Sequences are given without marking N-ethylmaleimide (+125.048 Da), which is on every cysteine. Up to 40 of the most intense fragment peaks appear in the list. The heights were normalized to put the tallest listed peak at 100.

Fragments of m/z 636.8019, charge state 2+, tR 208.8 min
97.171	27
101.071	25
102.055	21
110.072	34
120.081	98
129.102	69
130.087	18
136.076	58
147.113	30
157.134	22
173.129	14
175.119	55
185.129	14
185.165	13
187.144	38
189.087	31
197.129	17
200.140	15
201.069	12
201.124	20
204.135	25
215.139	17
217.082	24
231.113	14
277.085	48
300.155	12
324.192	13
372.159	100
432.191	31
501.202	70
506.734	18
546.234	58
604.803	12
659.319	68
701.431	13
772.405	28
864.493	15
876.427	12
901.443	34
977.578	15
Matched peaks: 147.11 is y1 +K, 204.14 is y2 +G, 432.19 is y3 +C, 546.23 is y4 +N, 659.32 is y5 +L, 772.41 is y6 +L, 901.44 is y7 +E, 372.16 is b3 +(-17.03)-QLM(+15.99), 501.20 is b4 +E, 129.10 is y1-H2O, 130.09 is y1-NH3, 197.13 is a2, 604.80 is precursor-CH4SO 2+, 101.07 is Imm-Q, 102.06 is Imm-E
Top candidate: (-17.03)-QLM(+15.99)ELLNCGK (99%)
Mods: cyclisation to pyroglutamate on the N-terminus and oxidation on M3
Formula: C54H89N13O18S2
Error: +0.2 ppm
Intensity explained: 48%
Backbone bonds with an ion: 7 of 9
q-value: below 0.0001
Observed mass: 1271.589 Da
Order taken from the database: Q1-M3

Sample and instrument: Material from Drosophila melanogaster was analysed. The sample: strain: S2R+; material: cells; genotype: control knockdown (lacZ dsRNA). Protease: trypsin. These are HCD spectra acquired on Q Exactive Plus.